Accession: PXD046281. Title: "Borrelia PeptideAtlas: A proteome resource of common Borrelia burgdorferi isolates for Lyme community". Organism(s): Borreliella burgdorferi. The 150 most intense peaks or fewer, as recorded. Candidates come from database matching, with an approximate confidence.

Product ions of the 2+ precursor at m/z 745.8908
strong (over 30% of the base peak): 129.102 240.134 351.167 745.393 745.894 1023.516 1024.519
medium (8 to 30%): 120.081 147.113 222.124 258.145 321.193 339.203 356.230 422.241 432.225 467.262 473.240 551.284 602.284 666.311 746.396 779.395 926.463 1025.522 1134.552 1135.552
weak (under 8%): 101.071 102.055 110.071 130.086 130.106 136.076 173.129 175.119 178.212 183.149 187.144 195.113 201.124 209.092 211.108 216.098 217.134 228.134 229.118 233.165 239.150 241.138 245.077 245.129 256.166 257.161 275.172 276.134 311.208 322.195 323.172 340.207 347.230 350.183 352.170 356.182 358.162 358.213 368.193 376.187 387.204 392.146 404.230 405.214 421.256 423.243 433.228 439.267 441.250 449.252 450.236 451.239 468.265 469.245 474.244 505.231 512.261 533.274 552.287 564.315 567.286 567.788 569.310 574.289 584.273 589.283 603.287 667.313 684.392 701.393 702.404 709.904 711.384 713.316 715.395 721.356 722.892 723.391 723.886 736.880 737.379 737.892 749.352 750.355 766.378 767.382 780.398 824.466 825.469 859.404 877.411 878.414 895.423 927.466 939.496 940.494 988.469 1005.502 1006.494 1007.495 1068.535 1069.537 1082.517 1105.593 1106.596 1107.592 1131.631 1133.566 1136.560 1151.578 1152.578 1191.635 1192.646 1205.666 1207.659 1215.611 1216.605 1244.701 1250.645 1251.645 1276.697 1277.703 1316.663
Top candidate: unknown